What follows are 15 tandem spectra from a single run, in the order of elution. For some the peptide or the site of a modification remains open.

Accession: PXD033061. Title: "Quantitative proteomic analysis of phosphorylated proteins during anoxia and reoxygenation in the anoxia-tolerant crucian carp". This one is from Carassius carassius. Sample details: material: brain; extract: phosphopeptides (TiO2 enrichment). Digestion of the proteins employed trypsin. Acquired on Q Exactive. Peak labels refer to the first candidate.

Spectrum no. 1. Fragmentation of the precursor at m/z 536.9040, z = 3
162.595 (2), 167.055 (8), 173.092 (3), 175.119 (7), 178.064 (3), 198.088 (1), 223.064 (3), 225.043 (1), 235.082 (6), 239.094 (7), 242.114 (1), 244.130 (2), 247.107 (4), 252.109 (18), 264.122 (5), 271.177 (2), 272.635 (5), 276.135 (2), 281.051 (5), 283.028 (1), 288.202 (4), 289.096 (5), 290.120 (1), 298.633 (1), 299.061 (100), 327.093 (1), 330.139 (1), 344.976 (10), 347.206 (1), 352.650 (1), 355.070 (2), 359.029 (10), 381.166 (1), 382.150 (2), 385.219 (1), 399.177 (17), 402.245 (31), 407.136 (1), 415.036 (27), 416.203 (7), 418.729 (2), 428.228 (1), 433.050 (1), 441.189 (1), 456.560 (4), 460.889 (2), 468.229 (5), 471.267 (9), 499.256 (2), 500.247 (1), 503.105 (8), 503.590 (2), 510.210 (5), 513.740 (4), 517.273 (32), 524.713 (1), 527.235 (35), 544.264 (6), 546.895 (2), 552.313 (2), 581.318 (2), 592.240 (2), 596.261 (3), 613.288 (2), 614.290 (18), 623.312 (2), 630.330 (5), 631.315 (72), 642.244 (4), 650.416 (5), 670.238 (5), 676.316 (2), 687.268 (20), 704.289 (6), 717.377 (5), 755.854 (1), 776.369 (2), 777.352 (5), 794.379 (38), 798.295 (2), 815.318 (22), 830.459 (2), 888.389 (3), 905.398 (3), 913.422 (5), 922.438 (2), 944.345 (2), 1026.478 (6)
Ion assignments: y1 +R = 175.119, y2 +I = 288.202, y3 +N = 402.245, y4 +N[Deamidated] = 517.273, y5 +N = 631.315, y6 +Y = 794.379, y7 +Q = 922.438, b2 +NH = 252.109, b3 +F = 399.177, b4 +Q = 527.235, b4^2 = 264.122, b5 +C[Carbamidomethyl] = 687.268, b6 +Q = 815.318, y2-NH3 = 271.177, y3-NH3 = 385.219, y4-NH3 = 500.247, y5-NH3 = 614.290, y6-NH3 = 777.352, b2-NH3 = 235.082, b3-H2O = 381.166, b3-NH3 = 382.150, b4-NH3 = 510.210, b5-NH3 = 670.238, b6-NH3 = 798.295, int FQ = 276.135, int QC[Carbamidomethyl] = 289.096
Proposed peptide: NHFQC[Carbamidomethyl]QYNN[Deamidated]NIR
Confidence: confident
Also possible: none
Monoisotopic mass: 1607.6899 Da | Error: +0.2 ppm | Backbone bonds with an ion: 10 of 11

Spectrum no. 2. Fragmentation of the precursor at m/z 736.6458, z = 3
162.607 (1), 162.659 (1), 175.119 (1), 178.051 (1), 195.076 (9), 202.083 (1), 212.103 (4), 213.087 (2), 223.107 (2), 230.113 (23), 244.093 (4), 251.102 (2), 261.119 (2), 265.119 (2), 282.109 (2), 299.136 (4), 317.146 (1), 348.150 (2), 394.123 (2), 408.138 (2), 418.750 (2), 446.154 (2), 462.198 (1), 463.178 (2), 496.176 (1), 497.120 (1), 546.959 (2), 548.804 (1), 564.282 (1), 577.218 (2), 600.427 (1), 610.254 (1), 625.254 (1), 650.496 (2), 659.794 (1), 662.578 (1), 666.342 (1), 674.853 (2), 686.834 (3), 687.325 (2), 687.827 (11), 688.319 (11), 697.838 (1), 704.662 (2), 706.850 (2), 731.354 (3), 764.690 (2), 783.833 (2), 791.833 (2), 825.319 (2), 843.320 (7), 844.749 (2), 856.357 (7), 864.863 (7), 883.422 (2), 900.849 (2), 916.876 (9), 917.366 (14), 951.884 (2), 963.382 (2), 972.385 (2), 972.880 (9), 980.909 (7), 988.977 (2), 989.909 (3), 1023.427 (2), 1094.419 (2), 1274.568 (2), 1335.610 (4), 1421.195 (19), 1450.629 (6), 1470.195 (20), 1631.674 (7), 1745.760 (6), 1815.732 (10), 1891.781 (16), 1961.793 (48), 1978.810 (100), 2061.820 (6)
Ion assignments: y2 +NQ = 261.119, y3 +S = 348.150, y4 +N[Deamidated] = 463.178, y5 +N = 577.218, y7 +HE = 843.320, y9 +NH = 1094.419, y11 +LK = 1335.610, y12 +D = 1450.629, y14^2 +YD = 864.863, y15 +Y = 1891.781, y16 +S = 1978.810, y16^2 = 989.909, b2 +TQ = 230.113, b3 +S = 317.146, b14 = 1745.760, y2-NH3 = 244.093, y4-NH3 = 446.154, y11-NH3^2 = 659.794, y14-NH3^2 = 856.357, y16-NH3 = 1961.793, y16-H2O^2 = 980.909, b2-H2O = 212.103, b2-NH3 = 213.087, b3-H2O = 299.136, b4-H2O = 462.198, b5-H2O = 625.254, int SN = 202.083, int SY-CO = 223.107, int SY = 251.102, int YDD = 394.123, int HENN[Deamidated] = 496.176
Proposed peptide: TQSYYDDLKNHHENN[Deamidated]SNQ
Confidence: fairly confident
Also possible: none
Monoisotopic mass: 2206.9152 Da | Error: +0.2 ppm | Backbone bonds with an ion: 11 of 17

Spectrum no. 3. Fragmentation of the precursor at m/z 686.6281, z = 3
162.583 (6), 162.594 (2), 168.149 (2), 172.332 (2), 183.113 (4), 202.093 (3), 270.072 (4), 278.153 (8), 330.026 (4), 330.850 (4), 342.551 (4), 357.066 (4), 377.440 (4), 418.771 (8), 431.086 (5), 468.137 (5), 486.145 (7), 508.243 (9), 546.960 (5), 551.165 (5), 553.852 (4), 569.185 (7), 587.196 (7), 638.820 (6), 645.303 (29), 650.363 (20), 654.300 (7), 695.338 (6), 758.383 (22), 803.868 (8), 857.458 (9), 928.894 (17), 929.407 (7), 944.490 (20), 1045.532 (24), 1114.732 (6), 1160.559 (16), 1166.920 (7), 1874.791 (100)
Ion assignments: y2 +MK = 278.153, y4 +TE = 508.243, y5 +H = 645.303, y6 +I = 758.383, y7 +V = 857.458, y8 +S = 944.490, y9 +T = 1045.532, y10 +D = 1160.559, y12^2 +TQ = 695.338, b2-H3PO4 = 183.113
Proposed peptide: LS[Phospho]GDTDTQDTSVIHTEMK
Confidence: fairly confident
Also possible: LSGDT[Phospho]DTQDTSVIHTEMK - doubtful
Monoisotopic mass: 2056.8660 Da | Error: -1.7 ppm | Backbone bonds with an ion: 9 of 17

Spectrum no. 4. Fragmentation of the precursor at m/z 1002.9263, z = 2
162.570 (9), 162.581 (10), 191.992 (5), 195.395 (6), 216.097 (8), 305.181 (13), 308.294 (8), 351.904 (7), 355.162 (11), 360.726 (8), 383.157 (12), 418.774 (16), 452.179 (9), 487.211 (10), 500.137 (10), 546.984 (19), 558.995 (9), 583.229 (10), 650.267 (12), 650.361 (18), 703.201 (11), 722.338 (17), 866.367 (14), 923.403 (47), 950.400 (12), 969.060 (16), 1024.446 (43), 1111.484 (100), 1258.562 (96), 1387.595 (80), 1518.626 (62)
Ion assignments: y3 +TGK = 305.181, y7 = 722.338, y10 +GGS = 923.403, y11 +T = 1024.446, y12 +S = 1111.484, y13 +F = 1258.562, y14 +E = 1387.595, y15 +M = 1518.626, b2 +SQ = 216.097, b5 +N[Deamidated]GV = 487.211, y19-H2O^2 = 950.400
Proposed peptide: SQN[Deamidated]GVMEFSTGGSSNTDTGK
Confidence: fairly confident
Also possible: none
Monoisotopic mass: 2003.8378 Da | Error: +0.1 ppm | Backbone bonds with an ion: 9 of 19

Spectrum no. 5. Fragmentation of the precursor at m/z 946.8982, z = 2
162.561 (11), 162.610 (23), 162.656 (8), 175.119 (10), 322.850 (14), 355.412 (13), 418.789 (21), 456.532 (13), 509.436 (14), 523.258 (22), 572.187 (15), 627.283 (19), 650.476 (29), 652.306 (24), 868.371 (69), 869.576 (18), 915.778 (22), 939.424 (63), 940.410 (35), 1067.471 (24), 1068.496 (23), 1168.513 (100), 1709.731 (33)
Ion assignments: y1 +R = 175.119, y4 +GYQ = 523.258, y5 +E = 652.306, y7 +TD = 868.371, y8 +A = 939.424, y9 +Q = 1067.471, y10 +T = 1168.513
Proposed peptide: LS[Phospho]IDSETQATDEGYQR
Confidence: tentative
Also possible: LSIDS[Phospho]ETQATDEGYQR - tentative

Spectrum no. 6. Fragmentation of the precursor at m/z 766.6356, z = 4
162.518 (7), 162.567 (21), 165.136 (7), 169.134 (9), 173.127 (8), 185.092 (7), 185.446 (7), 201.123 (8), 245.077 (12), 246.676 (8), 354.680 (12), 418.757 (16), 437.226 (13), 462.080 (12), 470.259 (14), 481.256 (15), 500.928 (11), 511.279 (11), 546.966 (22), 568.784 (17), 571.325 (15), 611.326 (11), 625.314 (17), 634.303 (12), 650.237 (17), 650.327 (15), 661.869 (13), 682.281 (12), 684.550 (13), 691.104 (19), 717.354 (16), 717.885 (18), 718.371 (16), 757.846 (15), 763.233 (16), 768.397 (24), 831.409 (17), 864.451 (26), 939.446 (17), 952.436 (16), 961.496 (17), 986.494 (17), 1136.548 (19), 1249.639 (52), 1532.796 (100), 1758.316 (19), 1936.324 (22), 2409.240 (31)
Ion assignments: y8 = 864.451, y9 +P = 961.496, y9^2 = 481.256, b6^2 = 354.680, b9^2 +ALE = 511.279, b10 +D = 1136.548, b10^2 = 568.784, b11 +L = 1249.639, b11^2 = 625.314, b13^2 +PS = 717.354, y14-H3PO4^2 = 717.885
Proposed peptide: VKEVHDALEDLPSPPPPLS[Phospho]PPPTTSPHK isolated at M+1
Confidence: fairly confident
Also possible: none
Monoisotopic mass: 3061.5162 Da | Backbone bonds with an ion: 7 of 27

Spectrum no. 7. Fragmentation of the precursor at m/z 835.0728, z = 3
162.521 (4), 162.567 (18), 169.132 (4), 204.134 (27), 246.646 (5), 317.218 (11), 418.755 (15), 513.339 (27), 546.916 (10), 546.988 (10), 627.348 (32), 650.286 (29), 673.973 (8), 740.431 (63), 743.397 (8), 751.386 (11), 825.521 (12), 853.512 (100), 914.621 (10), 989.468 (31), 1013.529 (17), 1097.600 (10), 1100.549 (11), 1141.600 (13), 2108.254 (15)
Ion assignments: b5 = 627.348, b6 +L = 740.431, b7 +L = 853.512, b8 +C[Carbamidomethyl] = 1013.529, b9 +Q = 1141.600, b7-NH3^2 = 418.755, a7 = 825.521
Proposed peptide: LREVELLC[Carbamidomethyl]QDQGQDNGPFVER isolated at M+1
Confidence: fairly confident
Also possible: none
Monoisotopic mass: 2501.1969 Da | Backbone bonds with an ion: 5 of 20

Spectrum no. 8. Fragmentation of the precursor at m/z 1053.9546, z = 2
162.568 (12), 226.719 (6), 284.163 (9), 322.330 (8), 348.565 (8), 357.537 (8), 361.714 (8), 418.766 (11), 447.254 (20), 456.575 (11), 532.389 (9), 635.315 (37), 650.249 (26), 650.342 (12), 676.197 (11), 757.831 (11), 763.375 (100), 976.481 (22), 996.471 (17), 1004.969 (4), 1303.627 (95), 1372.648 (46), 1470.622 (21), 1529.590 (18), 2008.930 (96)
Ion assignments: y4 = 447.254, y6 +GM = 635.315, y8 +GA = 763.375, y10 +NV = 976.481, y13 +PTE = 1303.627, y14 +S[Phospho] = 1470.622, b15 = 1529.590, y14-H3PO4 = 1372.648, b3-H2O = 284.163, p-H3PO4^2 = 1004.969
Proposed peptide: TSLN[Deamidated]GYS[Phospho]PTENVGAGMTQAK
Confidence: fairly confident
Also possible: none
Monoisotopic mass: 2105.8977 Da | Error: -1.4 ppm | Backbone bonds with an ion: 7 of 19

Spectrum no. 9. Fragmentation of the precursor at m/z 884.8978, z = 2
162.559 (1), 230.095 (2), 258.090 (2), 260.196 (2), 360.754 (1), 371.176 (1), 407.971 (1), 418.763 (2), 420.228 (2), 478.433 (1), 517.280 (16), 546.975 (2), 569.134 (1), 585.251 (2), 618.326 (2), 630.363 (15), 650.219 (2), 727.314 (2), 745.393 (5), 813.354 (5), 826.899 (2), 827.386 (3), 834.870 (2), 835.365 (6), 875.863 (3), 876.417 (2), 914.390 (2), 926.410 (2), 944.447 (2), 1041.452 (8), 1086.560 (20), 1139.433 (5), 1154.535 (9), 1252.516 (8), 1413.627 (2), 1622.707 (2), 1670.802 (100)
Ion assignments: y2 +LK = 260.196, y3 +C[Carbamidomethyl] = 420.228, y4 +P = 517.280, y5 +L = 630.363, y6 +D = 745.393, y9 +PIM = 1086.560, b9 = 1139.433, b10 +L = 1252.516, b5-H3PO4 = 585.251, b9-H3PO4 = 1041.452, b10-H3PO4 = 1154.535, int PC[Carbamidomethyl]-CO = 230.095, int PC[Carbamidomethyl] = 258.090, int LPC[Carbamidomethyl] = 371.176
Proposed peptide: KEEES[Phospho]PIMDLPC[Carbamidomethyl]LK
Confidence: confident
Also possible: none
Monoisotopic mass: 1767.7824 Da | Error: -0.8 ppm | Backbone bonds with an ion: 6 of 13

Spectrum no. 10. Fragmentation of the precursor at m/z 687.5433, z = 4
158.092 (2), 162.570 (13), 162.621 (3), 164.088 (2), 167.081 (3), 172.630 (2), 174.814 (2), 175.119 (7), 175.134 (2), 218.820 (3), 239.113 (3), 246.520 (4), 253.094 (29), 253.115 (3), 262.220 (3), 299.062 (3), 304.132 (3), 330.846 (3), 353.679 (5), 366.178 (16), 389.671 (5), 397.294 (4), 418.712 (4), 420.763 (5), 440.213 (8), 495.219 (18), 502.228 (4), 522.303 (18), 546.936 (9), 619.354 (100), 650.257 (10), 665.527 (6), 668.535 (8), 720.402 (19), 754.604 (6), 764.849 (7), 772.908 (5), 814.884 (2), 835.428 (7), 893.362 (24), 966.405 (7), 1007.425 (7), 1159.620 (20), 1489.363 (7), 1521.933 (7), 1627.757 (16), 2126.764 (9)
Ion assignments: y1 +R = 175.119, y4 +SLF = 522.303, y5 +P = 619.354, y6 +T = 720.402, y7 +D = 835.428, y10 +PNI = 1159.620, y14 = 1627.757, b2 +DH = 253.094, b3 +I = 366.178, b4 +E = 495.219, y1-NH3 = 158.092, b7-H3PO4^2 = 389.671, b8-H3PO4 = 893.362, int TH = 239.113, int PNID = 440.213
Proposed peptide: DHIEVS[Phospho]DDEDDTHPNIDTPSLFR
Confidence: confident
Also possible: none
Monoisotopic mass: 2746.1396 Da | Error: +1.6 ppm | Backbone bonds with an ion: 10 of 22

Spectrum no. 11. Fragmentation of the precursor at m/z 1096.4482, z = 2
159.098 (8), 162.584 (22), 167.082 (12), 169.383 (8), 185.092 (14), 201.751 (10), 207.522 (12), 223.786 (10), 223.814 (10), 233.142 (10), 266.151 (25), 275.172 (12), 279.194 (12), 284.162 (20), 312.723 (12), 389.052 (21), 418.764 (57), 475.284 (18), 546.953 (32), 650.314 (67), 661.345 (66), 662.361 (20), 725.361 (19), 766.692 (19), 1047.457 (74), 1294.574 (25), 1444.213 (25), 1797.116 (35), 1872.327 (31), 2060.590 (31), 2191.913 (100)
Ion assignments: y2 +QK = 275.172, y4 +SL = 475.284, y6 +GE = 661.345, b2 +PS = 185.092, b3 +V = 284.162, b2-H2O = 167.082, b3-H2O = 266.151, p-H3PO4^2 = 1047.457
Proposed peptide: PSVFGDDSDDETS[Phospho]VGESLQK
Confidence: doubtful
Also possible: PSVFGDDS[Phospho]DDETSVGESLQK - doubtful; PSVFGDDSDDET[Phospho]SVGESLQK - doubtful

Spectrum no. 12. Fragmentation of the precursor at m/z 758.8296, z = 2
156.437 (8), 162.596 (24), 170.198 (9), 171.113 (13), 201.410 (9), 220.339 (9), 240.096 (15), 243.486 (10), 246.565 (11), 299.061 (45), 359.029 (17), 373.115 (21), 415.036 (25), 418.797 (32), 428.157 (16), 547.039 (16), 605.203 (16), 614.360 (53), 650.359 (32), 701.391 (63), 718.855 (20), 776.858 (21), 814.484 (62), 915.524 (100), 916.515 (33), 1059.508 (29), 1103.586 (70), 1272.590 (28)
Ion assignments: y6 = 614.360, y7 +S = 701.391, y8 +L = 814.484, y9 +T = 915.524, y11 +GM = 1103.586, b4-H3PO4 = 373.115, b6-H3PO4 = 605.203
Proposed peptide: DS[Phospho]MGMTLSPSAALR
Confidence: fairly confident
Also possible: none
Monoisotopic mass: 1515.6463 Da | Error: -1.1 ppm | Backbone bonds with an ion: 5 of 13

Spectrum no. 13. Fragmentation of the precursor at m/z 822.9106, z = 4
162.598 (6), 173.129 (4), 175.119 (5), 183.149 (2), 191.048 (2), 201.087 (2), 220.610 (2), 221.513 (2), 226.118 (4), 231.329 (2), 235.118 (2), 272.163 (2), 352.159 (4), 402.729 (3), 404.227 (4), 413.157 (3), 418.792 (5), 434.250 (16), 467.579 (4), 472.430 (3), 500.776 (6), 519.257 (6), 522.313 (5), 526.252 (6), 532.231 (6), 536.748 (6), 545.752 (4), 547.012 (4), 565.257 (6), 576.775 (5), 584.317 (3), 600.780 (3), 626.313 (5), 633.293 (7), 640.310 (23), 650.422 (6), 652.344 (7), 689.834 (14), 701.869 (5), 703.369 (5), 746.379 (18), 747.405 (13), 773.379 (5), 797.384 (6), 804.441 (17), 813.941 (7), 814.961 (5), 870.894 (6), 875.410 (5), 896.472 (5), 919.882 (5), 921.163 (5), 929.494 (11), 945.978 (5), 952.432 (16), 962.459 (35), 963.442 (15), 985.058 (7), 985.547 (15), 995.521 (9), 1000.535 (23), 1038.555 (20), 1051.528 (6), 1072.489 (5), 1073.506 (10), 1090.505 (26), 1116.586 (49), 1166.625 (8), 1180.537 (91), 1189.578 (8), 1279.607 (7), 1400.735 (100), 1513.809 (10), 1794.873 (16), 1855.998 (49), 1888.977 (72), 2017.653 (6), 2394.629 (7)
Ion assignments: y1 +R = 175.119, y4 +SAA = 404.227, y5 +D = 519.257, y6 +N = 633.293, y7 +I = 746.379, y8 +E = 875.410, y9 +S = 962.459, y10 +Q = 1090.505, y10^2 = 545.752, y11 +V = 1189.578, b13^2 = 773.379, y10-H2O = 1072.489, y10-NH3 = 1073.506, y10-H2O^2 = 536.748
Proposed peptide: EEEERARRPPTPPPVEEVVQSEINDSAAR isolated at M+1
Confidence: fairly confident
Also possible: none
Monoisotopic mass: 3286.6178 Da | Backbone bonds with an ion: 10 of 28

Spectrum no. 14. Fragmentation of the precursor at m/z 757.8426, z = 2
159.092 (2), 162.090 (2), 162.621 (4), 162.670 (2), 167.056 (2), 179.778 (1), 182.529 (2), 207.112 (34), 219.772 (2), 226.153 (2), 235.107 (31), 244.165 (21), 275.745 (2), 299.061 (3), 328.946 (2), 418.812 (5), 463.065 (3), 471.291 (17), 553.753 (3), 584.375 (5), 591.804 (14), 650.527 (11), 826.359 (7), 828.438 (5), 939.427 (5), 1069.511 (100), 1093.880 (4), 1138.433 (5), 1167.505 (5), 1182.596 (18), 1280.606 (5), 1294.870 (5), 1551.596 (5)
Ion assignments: y2 +PK = 244.165, y5 +GGL = 471.291, y6 +L = 584.375, y8 +DE = 828.438, b2 +SF = 235.107, y2-H2O = 226.153, y11-H3PO4 = 1069.511, y12-H3PO4 = 1182.596, y12-H3PO4^2 = 591.804, a2 = 207.112
Proposed peptide: SFIGS[Phospho]DDELGGLPK
Confidence: fairly confident
Also possible: none
Monoisotopic mass: 1513.6702 Da | Error: +0.3 ppm | Backbone bonds with an ion: 5 of 13

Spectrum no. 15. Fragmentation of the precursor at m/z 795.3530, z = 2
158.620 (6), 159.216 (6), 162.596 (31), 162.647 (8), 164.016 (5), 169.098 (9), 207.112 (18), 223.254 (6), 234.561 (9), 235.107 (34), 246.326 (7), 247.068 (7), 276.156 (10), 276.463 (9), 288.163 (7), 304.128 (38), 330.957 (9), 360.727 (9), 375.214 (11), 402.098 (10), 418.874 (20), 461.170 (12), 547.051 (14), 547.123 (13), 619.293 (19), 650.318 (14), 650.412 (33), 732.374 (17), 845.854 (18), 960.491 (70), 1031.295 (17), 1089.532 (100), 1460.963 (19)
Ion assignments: y2 +EK = 276.156, y5 +DEV = 619.293, y6 +L = 732.374, y8 +DL = 960.491, y9 +E = 1089.532, b2 +SF = 235.107, b3-H3PO4 = 304.128, a2 = 207.112
Proposed peptide: SFS[Phospho]VEDLLDEVEK
Confidence: fairly confident
Also possible: S[Phospho]FSVEDLLDEVEK - doubtful
Monoisotopic mass: 1588.6910 Da | Error: +0.3 ppm | Backbone bonds with an ion: 6 of 12